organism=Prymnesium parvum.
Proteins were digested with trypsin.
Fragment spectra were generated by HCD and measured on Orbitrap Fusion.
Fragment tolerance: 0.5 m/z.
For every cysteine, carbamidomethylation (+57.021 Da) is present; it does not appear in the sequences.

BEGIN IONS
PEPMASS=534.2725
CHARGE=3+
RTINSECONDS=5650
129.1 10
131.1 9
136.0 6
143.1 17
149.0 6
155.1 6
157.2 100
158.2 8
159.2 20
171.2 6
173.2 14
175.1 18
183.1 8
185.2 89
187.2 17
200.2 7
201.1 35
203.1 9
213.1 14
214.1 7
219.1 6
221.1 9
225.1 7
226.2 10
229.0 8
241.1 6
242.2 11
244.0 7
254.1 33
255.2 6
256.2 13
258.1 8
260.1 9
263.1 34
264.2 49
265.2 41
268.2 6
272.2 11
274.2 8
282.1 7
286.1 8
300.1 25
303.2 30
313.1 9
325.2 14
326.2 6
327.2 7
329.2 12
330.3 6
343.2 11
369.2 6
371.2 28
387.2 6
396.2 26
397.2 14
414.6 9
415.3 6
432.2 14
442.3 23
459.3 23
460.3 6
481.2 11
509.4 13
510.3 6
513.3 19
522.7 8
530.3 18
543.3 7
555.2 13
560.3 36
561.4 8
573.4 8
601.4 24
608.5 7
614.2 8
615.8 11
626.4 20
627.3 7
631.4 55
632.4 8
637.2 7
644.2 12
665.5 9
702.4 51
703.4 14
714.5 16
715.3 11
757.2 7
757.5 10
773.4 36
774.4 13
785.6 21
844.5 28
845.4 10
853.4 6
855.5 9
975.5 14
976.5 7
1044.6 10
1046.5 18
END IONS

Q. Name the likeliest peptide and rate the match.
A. AIADLAAMAAAAQEQR
Reliability: 99%

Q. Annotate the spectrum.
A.
ion	m/z
a2 or y1-18	157.2
y1	175.1
b2	185.2
b3	256.2
y2-17	286.1
y2	303.2
a4	343.2
b4	371.2
y3	432.2
y4-17	543.3
y4	560.3
y4 isotope	561.4
y12^2+	615.8
b7	626.4
b7 isotope	627.3
y5	631.4
y5 isotope	632.4
y6	702.4
y6 isotope	703.4
y7	773.4
y7 isotope	774.4
y8	844.5
y8 isotope	845.4
y9	975.5
y9 isotope	976.5
y10	1046.5

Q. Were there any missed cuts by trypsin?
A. None.

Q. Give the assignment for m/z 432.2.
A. The peak at m/z 432.2 is y3: the last 3 residues (EQR), charge 1+.

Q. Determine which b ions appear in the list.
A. b2, b3, b4 and b7.

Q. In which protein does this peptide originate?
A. UBA domain-containing protein (AB1Y20_004553, A0AB34IX26), residues 438 to 453.